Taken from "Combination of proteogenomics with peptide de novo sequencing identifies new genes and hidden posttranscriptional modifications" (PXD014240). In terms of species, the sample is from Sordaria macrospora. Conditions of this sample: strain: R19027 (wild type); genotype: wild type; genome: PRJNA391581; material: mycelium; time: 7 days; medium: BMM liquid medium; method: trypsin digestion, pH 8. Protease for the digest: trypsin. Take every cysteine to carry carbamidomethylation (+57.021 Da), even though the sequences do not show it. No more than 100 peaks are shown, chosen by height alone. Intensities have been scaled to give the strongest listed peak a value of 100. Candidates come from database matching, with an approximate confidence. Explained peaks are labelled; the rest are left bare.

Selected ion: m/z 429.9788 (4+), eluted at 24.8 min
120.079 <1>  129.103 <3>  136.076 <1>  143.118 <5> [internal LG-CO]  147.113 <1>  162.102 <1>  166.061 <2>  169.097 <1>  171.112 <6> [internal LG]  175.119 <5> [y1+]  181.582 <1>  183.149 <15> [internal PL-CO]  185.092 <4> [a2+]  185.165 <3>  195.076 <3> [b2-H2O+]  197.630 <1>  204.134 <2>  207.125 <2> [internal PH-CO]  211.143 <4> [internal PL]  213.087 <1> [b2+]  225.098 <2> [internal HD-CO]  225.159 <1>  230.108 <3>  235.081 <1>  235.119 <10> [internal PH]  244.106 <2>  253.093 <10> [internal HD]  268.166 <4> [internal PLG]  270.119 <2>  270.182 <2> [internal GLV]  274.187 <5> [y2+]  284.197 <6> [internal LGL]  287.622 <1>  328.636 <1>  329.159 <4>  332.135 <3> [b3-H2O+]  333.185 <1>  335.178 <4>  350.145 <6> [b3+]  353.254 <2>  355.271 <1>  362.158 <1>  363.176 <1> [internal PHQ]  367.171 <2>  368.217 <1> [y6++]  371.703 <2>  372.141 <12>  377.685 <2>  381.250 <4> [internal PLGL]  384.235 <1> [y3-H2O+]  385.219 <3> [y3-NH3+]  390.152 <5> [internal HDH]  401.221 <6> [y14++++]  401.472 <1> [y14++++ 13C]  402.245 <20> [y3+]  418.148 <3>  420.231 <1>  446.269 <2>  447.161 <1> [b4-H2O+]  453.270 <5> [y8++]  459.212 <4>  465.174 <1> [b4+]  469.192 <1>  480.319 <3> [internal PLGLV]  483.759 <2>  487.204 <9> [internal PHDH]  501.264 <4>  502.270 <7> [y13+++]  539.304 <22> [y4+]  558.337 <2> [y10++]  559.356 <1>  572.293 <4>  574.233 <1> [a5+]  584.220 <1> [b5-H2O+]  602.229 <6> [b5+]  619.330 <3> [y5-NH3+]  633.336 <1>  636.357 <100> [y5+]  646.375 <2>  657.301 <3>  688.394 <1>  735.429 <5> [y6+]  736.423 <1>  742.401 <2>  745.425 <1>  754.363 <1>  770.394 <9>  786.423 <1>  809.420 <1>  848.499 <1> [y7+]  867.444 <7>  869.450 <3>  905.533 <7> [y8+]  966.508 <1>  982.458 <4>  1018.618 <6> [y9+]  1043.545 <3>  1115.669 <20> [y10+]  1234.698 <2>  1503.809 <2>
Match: DPHDHPLGLVPHQVR (prob. 98%)
Molecular formula: C76H117N25O21 | Calculated mass: 1715.8856 Da | Error: +0.3 ppm | Backbone bonds with an ion: 14 of 14 | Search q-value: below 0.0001